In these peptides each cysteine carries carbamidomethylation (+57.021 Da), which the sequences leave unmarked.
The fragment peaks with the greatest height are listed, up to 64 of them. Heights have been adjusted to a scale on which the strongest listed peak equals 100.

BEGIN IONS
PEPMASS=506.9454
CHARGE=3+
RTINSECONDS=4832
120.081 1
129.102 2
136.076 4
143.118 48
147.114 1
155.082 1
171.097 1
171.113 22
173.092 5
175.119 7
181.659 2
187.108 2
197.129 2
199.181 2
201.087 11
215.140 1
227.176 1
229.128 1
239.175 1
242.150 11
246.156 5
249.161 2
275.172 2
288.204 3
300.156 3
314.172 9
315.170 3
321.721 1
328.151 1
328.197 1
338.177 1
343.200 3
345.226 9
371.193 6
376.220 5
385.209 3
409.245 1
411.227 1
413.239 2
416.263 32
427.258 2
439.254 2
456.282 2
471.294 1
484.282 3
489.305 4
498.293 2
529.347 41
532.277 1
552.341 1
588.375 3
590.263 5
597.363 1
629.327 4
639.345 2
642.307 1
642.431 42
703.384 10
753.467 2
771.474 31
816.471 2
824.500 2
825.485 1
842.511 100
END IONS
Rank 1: M[Oxidation]NKAELIDVLTQK
How sure: 0.90
Mods: oxidation on M1; Precursor error: +1.3 ppm; Bonds covered: 6 of 12; Protein's organism: Mycobacterium tuberculosis
What each peak is: 129.102 y1-H2O, 147.114 y1, 275.172 y2, 343.200 y6-H2O 2+, 376.220 y3, 456.282 y8-H2O 2+, 471.294 y4-H2O, 489.305 y4, 588.375 y5, 590.263 b5, 639.345 b6-CH4SO

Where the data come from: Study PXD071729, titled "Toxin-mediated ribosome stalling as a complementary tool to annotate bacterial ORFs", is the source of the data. Organism(s): Mycobacterium tuberculosis H37Rv. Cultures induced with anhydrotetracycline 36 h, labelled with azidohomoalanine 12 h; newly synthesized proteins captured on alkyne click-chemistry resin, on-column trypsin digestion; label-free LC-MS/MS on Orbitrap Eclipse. Cleavage enzyme: trypsin. Instrument = Orbitrap Eclipse.